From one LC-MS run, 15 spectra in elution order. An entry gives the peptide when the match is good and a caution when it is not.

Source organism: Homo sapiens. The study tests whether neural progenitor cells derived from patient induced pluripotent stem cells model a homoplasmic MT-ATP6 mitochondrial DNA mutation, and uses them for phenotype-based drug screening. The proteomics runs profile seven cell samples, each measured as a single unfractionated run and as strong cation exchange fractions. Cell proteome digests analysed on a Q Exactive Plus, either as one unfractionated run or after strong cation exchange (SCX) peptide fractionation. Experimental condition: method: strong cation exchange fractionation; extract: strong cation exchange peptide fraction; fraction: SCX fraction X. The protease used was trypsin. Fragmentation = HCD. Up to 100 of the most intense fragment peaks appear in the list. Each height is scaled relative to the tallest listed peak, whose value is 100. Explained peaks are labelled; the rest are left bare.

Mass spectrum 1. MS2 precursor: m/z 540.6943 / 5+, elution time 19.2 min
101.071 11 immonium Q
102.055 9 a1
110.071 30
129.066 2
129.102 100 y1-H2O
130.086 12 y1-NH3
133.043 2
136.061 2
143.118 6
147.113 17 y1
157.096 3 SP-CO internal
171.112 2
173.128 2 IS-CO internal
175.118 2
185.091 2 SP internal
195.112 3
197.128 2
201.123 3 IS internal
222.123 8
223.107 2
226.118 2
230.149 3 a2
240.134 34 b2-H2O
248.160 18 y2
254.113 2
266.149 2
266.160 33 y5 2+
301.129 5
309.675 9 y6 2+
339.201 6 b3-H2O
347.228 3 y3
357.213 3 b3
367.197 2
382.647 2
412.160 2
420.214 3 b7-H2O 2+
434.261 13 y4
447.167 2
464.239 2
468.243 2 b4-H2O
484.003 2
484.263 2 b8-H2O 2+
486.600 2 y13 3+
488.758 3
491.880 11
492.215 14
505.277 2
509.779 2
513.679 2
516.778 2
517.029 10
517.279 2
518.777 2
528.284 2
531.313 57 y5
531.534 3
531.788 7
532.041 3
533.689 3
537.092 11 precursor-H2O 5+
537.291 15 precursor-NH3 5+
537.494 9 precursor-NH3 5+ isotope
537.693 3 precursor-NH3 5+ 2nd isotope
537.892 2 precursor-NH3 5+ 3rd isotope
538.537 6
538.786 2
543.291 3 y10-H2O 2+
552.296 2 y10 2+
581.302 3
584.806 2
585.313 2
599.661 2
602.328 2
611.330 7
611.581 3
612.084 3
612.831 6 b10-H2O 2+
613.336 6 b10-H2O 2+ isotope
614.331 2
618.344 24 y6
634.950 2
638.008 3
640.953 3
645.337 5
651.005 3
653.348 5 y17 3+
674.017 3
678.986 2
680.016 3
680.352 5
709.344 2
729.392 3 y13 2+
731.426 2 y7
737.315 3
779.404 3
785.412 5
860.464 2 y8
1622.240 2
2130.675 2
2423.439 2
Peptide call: EKVEKQDKEKPEKDKEISPSVTK
Conf.: very high, 99%
Residues whose order the peaks leave open: E1-V3, E4-Q6, D7-K10, P11-K13, D14-K15

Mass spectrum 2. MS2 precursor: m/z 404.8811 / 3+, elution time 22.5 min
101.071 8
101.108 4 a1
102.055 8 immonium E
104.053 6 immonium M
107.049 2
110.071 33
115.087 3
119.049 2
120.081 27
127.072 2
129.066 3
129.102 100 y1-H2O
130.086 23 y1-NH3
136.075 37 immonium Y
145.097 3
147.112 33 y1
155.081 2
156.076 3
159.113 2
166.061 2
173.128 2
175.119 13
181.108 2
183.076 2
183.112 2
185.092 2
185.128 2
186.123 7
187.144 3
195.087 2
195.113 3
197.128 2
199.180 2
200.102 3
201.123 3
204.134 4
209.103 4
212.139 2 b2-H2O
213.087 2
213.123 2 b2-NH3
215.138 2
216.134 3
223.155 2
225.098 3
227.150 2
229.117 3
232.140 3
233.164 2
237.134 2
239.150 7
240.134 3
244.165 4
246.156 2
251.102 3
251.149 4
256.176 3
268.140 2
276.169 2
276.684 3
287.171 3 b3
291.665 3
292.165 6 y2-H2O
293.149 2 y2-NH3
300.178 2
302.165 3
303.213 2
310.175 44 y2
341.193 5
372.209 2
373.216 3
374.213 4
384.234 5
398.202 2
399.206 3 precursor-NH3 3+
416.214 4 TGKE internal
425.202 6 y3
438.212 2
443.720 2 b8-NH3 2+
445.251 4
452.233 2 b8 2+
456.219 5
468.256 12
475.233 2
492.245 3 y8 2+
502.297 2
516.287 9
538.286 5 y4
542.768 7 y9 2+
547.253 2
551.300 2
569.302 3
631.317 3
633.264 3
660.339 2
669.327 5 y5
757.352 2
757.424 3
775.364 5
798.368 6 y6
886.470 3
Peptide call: KTGKEMLDYK
Conf.: very high, 99%
Residues whose order the peaks leave open: none

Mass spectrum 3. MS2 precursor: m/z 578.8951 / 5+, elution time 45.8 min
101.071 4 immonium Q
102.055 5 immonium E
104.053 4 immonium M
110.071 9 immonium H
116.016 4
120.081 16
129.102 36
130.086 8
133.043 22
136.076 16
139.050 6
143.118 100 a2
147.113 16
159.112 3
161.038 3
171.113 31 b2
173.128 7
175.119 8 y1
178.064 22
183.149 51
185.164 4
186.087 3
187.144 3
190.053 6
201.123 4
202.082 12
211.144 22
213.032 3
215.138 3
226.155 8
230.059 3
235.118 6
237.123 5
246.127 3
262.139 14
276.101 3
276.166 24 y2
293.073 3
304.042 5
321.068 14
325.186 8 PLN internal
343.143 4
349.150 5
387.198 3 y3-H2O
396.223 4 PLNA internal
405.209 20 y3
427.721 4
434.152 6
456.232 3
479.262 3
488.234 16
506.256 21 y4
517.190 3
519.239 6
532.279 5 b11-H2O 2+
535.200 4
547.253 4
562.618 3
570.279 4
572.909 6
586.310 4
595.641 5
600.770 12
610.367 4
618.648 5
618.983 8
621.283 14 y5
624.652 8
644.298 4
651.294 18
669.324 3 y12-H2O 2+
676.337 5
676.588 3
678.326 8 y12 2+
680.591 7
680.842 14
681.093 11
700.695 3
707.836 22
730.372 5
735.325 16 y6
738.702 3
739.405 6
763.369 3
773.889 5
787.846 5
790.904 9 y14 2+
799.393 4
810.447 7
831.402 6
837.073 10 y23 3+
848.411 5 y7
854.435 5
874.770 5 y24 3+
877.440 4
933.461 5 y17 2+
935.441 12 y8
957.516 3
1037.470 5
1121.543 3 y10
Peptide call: AVPLNASKQDGPMPKPHSVSLNDTETR as its M+1 isotope
Conf.: moderate, 80%
Not ruled out: AVPLN(deam)ASKQDGPMPKPHSVSLNDTETR (very low, 5%)

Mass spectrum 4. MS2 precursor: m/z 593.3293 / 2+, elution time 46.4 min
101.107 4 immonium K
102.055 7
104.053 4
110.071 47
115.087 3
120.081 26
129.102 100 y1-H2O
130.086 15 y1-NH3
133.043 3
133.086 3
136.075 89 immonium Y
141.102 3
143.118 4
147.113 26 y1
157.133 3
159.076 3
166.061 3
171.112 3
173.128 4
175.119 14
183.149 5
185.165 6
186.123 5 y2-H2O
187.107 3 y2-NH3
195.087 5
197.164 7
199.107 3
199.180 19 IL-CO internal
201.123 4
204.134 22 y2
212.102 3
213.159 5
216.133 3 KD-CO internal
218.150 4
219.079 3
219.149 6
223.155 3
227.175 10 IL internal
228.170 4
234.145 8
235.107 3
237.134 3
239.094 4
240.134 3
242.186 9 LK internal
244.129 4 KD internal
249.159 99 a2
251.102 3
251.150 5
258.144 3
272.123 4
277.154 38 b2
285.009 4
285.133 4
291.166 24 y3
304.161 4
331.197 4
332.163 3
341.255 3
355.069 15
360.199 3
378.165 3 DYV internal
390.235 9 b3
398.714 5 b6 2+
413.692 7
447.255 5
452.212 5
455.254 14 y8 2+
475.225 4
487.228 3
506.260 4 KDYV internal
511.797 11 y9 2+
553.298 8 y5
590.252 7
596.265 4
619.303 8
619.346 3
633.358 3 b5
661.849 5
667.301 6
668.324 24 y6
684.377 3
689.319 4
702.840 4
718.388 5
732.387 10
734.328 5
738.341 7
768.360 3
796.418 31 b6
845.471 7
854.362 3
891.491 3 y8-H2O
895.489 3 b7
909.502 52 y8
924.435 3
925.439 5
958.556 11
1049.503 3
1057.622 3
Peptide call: YILKDYVSGK
Conf.: very high, 99%
Residues whose order the peaks leave open: none

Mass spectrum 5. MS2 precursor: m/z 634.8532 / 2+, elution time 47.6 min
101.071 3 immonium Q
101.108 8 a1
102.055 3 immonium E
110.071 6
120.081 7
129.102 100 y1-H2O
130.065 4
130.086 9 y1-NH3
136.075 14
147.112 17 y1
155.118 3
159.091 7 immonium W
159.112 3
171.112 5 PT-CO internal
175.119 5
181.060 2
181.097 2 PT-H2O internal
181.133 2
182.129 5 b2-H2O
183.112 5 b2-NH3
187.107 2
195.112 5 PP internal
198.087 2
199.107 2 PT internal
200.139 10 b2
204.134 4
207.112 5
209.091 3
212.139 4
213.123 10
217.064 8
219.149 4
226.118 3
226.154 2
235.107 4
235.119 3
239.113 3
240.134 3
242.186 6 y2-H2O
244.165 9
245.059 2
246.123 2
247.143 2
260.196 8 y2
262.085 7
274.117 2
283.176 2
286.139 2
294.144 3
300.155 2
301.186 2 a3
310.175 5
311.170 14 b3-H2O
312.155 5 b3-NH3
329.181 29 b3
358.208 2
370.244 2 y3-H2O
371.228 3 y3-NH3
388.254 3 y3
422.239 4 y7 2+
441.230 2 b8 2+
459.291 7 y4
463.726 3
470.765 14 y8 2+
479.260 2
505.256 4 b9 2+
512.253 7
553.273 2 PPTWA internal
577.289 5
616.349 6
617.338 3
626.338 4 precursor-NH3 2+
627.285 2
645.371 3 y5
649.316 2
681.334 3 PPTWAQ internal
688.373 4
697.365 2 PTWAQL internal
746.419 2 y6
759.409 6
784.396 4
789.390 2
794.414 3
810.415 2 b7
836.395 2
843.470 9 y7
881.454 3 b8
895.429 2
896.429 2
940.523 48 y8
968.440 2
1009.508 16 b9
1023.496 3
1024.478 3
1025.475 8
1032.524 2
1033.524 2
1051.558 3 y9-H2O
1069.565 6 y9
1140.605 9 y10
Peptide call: KAEPPTWAQLK
Conf.: very high, 99%
Residues whose order the peaks leave open: none

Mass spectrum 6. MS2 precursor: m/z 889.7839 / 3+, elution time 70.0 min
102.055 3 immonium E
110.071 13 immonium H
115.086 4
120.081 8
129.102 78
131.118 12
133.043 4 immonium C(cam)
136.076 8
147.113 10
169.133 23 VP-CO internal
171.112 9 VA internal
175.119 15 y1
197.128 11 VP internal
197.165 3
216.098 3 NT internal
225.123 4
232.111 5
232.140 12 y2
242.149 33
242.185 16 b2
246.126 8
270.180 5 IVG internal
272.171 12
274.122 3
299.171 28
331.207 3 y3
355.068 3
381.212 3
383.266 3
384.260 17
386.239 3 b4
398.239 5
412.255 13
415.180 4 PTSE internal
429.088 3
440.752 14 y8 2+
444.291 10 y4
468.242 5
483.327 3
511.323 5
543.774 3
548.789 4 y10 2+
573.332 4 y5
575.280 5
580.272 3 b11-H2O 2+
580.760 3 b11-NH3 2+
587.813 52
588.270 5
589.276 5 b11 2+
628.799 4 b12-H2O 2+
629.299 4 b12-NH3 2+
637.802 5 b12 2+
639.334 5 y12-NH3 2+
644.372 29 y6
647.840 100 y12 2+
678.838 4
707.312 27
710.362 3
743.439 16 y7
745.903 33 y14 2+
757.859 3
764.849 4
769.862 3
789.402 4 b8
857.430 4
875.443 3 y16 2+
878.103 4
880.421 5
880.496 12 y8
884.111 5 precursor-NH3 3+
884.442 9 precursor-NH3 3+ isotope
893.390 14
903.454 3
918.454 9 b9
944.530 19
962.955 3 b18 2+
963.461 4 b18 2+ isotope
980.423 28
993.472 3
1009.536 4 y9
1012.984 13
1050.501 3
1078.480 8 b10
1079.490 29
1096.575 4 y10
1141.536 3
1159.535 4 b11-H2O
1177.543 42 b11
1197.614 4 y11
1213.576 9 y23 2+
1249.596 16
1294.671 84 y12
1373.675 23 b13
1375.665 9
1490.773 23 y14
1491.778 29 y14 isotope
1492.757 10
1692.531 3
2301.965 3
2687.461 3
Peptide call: LKGSSNTTEC(cam)VPVPTSEHVAEIVGR
Conf.: very high, 99%
Residues whose order the peaks leave open: L1-K2, G3-S4, S5-T8

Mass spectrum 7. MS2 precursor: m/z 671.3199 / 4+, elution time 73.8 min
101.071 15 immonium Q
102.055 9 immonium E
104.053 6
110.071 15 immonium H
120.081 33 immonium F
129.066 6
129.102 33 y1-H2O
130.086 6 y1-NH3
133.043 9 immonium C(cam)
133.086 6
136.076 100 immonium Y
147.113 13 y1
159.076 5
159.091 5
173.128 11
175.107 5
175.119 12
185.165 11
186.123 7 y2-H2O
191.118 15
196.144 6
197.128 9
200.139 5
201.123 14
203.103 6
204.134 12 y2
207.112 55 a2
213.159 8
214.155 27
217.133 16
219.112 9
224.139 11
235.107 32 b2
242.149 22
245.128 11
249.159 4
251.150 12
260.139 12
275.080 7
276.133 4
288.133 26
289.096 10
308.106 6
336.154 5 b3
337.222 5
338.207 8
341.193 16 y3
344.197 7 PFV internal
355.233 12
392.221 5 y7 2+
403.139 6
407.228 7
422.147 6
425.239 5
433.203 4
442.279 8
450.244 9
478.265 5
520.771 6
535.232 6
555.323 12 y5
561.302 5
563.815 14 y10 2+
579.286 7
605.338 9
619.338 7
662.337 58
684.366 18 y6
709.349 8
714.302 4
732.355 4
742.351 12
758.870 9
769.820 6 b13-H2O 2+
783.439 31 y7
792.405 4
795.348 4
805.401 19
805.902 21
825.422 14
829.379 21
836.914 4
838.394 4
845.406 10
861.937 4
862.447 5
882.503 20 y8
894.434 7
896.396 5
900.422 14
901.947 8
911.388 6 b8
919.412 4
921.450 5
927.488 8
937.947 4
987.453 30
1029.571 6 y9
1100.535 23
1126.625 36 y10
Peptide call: YATTGKC(cam)ELEN(deam)C(cam)QPFVVETLHGK
Conf.: low, 50%
Not ruled out: YATTGKC(cam)ELENC(cam)Q(deam)PFVVETLHGK (very low, 30%); YATTGKC(cam)ELENC(cam)QPFVVETLHGK as its M+1 isotope (very low, 15%)

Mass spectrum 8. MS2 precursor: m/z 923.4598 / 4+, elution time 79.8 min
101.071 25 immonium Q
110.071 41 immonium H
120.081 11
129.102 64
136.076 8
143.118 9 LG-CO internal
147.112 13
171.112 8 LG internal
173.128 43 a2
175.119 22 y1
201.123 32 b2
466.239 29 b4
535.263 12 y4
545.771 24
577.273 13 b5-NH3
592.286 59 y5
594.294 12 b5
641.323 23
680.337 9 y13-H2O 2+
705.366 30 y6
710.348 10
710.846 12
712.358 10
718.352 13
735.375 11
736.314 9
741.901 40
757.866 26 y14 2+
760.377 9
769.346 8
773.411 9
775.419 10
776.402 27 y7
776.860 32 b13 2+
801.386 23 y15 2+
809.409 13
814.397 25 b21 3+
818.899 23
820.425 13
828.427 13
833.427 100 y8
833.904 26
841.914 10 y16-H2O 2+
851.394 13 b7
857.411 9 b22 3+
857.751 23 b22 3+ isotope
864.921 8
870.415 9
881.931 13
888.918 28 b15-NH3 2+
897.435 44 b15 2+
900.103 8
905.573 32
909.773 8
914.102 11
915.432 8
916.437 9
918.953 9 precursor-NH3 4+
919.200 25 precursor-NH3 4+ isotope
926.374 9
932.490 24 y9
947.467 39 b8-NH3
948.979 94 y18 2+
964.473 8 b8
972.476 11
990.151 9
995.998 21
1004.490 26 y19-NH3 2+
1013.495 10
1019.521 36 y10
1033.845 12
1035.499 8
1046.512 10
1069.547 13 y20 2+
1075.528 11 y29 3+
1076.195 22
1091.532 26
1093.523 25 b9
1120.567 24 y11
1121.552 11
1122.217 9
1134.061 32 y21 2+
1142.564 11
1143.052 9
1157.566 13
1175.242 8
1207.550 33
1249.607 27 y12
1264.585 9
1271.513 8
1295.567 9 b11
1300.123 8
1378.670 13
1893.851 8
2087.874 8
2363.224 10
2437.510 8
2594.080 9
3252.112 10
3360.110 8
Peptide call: SLQHQEQLEDSKELQPVVSHQETSVGALGSLC(cam)R as its M+1 isotope
Conf.: high, 90%
Residues whose order the peaks leave open: S1-L2, Q3-H4, E6-Q7, D10-S11, L14-Q15, P16-V18, H20-Q21, S30-C32

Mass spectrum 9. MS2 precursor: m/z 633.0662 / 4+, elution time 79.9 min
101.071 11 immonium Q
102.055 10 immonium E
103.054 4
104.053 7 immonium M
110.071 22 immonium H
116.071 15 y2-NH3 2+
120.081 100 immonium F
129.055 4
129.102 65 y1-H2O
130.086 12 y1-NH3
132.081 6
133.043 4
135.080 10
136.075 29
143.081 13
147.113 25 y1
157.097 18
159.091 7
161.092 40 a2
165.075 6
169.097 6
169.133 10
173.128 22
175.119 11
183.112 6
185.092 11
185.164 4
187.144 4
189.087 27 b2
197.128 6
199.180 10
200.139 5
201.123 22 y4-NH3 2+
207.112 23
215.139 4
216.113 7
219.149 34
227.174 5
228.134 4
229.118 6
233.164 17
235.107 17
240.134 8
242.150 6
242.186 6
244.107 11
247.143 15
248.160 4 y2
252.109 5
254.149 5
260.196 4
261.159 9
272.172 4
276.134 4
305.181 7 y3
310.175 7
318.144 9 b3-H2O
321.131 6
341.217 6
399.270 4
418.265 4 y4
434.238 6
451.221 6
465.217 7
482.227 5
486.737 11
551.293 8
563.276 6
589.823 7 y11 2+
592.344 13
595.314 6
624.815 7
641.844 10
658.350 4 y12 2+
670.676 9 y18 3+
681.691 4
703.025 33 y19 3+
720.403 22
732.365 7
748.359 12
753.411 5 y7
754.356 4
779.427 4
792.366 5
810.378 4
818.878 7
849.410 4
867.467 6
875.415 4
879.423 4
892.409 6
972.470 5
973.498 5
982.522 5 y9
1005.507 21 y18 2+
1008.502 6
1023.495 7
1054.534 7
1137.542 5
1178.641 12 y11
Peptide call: TSFSPPALEM(ox)HHPVTQSTFLGTK
Conf.: very high, 99%
Residues whose order the peaks leave open: T1-S2, F3-S4, P6-H11, P13-V14, T15-Q16, S17-F19

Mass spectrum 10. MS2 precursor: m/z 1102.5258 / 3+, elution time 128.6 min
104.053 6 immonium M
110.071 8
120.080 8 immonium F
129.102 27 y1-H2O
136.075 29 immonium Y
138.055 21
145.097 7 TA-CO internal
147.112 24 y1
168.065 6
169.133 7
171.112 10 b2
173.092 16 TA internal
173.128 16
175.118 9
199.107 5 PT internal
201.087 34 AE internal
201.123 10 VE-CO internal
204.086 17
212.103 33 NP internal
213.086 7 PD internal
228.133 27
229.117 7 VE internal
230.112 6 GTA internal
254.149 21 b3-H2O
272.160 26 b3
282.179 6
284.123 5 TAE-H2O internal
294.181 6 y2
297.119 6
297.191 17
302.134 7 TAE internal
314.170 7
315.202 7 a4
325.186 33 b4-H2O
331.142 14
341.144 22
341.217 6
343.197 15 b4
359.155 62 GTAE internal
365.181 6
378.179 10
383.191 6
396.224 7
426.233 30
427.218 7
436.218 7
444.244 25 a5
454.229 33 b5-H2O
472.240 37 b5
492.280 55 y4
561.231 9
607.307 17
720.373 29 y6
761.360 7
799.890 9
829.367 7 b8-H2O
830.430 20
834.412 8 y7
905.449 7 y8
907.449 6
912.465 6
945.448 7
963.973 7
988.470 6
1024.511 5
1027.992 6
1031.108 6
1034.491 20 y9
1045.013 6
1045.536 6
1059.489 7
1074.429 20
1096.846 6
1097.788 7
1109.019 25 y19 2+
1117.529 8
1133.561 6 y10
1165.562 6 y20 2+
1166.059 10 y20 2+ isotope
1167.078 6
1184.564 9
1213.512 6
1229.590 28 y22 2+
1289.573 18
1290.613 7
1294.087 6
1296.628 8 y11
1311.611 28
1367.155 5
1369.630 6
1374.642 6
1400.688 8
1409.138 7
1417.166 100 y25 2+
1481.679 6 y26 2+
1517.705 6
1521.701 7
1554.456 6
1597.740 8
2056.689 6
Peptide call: IGTAEPDYGALYEGRNPGFYVEANPMPTFK as its M+1 isotope
Conf.: high, 90%
Residues whose order the peaks leave open: I1-G2, P6-Y8, G9-A10, Y12-F19, P25-M26, P27-T28

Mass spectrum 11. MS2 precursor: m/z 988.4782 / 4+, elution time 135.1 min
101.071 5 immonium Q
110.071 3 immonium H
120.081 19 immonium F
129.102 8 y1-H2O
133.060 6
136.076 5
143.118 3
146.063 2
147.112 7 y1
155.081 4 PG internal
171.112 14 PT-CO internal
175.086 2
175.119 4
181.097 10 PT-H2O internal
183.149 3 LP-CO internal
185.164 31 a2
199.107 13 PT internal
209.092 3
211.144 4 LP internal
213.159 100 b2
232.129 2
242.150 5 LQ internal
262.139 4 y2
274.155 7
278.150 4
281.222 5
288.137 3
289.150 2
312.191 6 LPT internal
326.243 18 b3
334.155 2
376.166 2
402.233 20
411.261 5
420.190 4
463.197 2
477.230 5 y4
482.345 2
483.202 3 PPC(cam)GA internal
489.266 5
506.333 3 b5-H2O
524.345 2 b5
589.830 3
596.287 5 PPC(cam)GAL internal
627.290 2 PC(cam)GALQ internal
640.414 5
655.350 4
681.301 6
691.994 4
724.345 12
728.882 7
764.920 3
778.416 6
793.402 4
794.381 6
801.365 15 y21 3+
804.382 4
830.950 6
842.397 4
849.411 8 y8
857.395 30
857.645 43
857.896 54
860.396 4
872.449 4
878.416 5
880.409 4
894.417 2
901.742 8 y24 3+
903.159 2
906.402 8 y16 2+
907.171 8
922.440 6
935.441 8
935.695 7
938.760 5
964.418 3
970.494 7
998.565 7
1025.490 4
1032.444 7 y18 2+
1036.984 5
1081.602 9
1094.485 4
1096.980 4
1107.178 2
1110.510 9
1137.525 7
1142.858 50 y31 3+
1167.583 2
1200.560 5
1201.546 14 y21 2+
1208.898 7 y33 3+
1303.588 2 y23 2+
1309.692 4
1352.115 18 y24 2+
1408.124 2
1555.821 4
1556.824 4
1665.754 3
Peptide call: VLLPTPPC(cam)GALQPGFPLQHDGERDPFTC(cam)PGFASQDK as its M+1 isotope
Conf.: low, 50%
Not ruled out: VLLPTPPC(cam)GALQ(deam)PGFPLQHDGERDPFTC(cam)PGFASQDK (low, 40%)

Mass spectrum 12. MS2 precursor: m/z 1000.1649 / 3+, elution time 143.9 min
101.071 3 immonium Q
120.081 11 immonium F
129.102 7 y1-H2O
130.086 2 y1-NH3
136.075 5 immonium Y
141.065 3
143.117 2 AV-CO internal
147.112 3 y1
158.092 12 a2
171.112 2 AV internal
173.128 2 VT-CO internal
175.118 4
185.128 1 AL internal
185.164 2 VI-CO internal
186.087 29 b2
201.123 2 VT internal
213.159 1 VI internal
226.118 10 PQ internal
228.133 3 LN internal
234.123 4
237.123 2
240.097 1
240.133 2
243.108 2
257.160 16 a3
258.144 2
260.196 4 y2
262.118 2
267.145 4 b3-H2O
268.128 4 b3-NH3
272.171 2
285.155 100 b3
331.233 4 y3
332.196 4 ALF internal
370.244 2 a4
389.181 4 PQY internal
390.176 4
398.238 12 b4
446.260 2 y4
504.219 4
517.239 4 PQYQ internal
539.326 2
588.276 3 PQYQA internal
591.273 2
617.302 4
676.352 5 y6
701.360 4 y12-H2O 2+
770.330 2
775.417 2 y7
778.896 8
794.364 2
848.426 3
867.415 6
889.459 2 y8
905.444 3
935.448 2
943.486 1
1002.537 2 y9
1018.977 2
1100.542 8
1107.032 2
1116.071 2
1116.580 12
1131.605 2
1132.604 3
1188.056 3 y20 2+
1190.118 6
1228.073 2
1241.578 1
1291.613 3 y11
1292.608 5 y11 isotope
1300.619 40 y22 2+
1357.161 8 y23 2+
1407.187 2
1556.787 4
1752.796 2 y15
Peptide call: NAVIPQYQALFSMDKC(cam)ELNVTEDALK as its M+1 isotope
Conf.: high, 90%
Residues whose order the peaks leave open: N1-A2, P5-Q6, Y7-F11, S12-K15, C16-E17, T21-E22

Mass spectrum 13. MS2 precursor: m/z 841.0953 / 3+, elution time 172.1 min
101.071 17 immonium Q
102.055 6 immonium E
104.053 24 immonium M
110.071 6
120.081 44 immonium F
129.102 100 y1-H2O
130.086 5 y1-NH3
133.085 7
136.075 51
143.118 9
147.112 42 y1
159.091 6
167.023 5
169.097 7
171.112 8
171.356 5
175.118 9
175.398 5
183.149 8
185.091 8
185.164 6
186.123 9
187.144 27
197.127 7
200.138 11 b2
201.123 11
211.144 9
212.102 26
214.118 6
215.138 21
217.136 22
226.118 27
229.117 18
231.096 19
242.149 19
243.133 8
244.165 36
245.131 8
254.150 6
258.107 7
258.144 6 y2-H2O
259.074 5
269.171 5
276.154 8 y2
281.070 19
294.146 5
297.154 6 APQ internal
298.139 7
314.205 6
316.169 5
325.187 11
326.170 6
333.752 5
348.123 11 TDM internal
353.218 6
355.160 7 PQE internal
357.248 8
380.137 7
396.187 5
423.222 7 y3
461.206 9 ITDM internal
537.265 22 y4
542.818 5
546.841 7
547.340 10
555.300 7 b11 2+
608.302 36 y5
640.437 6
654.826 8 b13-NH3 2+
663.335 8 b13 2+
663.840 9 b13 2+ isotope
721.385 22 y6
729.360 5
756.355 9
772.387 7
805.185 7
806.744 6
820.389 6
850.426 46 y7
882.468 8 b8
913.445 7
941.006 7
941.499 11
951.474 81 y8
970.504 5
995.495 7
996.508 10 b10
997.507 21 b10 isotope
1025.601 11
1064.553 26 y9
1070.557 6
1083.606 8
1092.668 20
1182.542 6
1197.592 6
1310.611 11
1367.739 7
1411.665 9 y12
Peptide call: KAPQETLNGGITDMLTELANFEK as its M+1 isotope
Conf.: high, 90%
Residues whose order the peaks leave open: K1-A2, P3-N8, T12-D13

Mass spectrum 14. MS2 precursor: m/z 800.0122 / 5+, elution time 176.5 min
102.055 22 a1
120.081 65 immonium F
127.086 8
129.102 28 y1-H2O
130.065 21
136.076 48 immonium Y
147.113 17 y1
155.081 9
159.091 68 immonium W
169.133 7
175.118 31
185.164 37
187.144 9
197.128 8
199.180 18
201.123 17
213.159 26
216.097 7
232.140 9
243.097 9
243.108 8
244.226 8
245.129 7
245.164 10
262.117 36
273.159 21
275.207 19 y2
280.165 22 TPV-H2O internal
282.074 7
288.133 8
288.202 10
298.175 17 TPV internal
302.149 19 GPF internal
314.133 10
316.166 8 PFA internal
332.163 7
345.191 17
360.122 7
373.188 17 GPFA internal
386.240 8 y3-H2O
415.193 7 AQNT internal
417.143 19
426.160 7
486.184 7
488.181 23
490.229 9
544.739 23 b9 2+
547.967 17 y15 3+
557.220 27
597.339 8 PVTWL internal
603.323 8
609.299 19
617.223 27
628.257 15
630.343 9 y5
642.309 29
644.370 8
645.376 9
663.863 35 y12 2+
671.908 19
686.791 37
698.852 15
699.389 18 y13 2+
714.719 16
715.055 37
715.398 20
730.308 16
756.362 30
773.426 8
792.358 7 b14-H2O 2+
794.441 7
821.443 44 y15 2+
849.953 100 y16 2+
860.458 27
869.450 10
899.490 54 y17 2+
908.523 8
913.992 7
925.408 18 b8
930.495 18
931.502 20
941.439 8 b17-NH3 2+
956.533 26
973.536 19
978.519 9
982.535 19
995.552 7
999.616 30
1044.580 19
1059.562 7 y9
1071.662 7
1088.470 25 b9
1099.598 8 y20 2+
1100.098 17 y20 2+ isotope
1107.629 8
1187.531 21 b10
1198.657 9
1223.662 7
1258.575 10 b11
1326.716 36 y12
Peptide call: EALDHMVEYVAQNTPVTWLVGPFAPGITEKAPEEKK as its M+1 isotope
Conf.: high, 90%
Residues whose order the peaks leave open: E1-E8, Q12-V16, T17-L19, P22-F23, P25-I27, T28-A31, P32-E34

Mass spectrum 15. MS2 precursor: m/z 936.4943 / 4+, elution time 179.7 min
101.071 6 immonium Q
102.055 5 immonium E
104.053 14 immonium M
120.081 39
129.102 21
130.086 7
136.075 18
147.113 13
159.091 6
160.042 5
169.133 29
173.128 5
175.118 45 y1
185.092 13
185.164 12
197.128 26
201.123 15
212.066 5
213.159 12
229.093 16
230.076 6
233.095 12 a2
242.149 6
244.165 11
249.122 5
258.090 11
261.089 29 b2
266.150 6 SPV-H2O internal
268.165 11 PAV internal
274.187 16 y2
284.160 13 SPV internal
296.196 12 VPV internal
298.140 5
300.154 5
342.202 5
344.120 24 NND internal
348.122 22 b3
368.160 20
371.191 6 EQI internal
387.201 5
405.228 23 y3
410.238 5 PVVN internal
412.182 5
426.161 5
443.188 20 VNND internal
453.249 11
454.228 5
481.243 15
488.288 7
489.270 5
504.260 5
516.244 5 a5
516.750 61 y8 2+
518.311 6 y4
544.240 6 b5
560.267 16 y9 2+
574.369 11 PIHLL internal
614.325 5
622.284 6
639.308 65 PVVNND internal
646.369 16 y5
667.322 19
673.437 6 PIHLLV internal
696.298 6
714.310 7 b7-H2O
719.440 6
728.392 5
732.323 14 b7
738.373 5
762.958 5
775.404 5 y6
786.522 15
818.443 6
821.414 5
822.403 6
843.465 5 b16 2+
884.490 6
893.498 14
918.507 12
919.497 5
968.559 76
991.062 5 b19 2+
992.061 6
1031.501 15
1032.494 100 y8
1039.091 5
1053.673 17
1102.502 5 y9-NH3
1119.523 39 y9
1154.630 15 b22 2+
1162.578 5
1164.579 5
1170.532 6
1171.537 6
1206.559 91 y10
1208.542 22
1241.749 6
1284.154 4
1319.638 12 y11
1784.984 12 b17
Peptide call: MESPVSTPAVLPIHLLVPVVNNDISSPC(cam)EQIMVR as its M+1 isotope
Conf.: high, 90%
Residues whose order the peaks leave open: M1-E2, P4-V5, S6-T7, P8-L16, P18-V19, V20-N22, P27-C28